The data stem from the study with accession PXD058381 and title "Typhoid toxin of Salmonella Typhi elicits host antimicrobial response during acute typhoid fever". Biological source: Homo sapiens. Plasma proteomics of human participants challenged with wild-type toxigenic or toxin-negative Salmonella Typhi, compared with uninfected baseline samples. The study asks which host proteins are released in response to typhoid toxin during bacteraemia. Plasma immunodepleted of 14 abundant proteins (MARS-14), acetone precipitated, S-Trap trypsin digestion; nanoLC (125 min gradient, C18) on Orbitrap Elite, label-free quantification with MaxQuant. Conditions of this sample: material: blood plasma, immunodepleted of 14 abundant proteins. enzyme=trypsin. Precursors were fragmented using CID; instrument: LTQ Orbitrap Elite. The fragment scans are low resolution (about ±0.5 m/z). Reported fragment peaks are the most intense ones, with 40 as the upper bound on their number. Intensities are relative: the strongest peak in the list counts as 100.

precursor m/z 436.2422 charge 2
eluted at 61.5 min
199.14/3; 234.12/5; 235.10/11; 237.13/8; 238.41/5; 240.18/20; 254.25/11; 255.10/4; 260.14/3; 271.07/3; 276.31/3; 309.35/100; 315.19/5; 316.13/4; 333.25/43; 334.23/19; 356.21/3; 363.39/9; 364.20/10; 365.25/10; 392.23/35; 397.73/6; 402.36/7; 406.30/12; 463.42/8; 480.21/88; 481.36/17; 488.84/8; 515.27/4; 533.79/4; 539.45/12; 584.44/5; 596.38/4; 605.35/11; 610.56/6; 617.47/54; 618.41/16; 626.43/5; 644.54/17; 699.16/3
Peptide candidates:
1. [Formyl]-IIHFGTR 0.85
2. none of these 0.15
PTMs: formylation on the N-terminus | Formula: C40H62N12O10 | Calculated monoisotopic mass: 870.4712 Da | Bond coverage: 4 of 6 | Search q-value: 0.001 | Source protein: Complement C5 (C5, P01031) | Location: 509-515 | Taxon: Homo sapiens | Order not fixed by the main ion series: I1-I2, T6-R7
Peaks accounted for: 276.31 (y2) | 333.25 (y3) | 480.21 (y4) | 617.47 (y5) | 309.35 (y5++) | 392.23 (b3) | 539.45 (b4) | 596.38 (b5) | 315.19 (y3-H2O) | 237.13 (b2-H2O) | 364.20 (a3) | 481.36 (y4 isotope) | 618.41 (y5 isotope)